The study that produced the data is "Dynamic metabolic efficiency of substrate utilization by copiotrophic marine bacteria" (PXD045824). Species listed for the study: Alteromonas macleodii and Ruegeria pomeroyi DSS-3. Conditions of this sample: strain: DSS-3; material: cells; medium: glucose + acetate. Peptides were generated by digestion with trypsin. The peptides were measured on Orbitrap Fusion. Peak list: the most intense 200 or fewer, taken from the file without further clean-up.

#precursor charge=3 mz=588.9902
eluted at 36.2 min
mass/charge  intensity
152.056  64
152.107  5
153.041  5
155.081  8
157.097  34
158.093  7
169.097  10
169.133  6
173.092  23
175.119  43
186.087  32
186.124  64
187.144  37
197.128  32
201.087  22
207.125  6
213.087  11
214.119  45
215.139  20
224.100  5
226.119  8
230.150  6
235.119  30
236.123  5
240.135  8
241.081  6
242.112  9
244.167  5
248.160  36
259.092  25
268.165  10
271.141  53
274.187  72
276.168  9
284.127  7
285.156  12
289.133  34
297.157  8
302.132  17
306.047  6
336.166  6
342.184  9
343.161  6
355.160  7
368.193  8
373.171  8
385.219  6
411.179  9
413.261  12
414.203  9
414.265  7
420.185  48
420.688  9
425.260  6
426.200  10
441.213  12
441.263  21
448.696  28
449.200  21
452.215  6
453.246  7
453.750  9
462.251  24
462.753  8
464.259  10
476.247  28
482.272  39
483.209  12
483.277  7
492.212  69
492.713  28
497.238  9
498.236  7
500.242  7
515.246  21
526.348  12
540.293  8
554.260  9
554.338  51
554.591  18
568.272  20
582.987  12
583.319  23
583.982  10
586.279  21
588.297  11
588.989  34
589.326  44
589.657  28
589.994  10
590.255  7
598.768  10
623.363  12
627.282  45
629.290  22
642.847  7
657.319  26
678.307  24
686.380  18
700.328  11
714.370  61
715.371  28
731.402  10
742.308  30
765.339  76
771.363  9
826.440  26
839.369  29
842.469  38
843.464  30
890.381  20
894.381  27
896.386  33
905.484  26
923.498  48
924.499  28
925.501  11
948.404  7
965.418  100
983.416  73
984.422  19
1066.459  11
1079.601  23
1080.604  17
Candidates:
- RGQVLC(cam)KPGSVTPHTK	firm
Mods: carbamidomethylation on C6; Chemical formula: C75H129N25O22S; Bonds covered: 9 of 15; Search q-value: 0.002; Protein: Elongation factor Tu (tuf1, Q5LMR5); Protein's organism: Ruegeria pomeroyi; Observed mass: 1763.949 Da; Cleavage: one end was not made by the enzyme; Order not fixed by the main ion series: R1-Q3, V4-L5, G9-V11, T15-K16
Peak identities: 248.160: y2, 385.219: y3, 482.272: y4, 583.319: y5, 826.440: y8, 923.498: y9, 462.251: y9 2+, 342.184: b3, 554.338: b5, 714.370: b6, 842.469: b7, 230.150: y2-H2O, 368.193: y3-NH3, 464.259: y4-H2O, 905.484: y9-H2O, 453.246: y9-H2O 2+, 526.348: a5, 686.380: a6, 582.987: p-H2O 3+, 588.989: p 3+, 462.753: y9 2+ iso1, 483.277: y4 iso1, 589.326: p 3+ iso1, 589.657: p 3+ iso2, 589.994: p 3+ iso3, 715.371: b6 iso1, 924.499: y9 iso1, 925.501: y9 iso2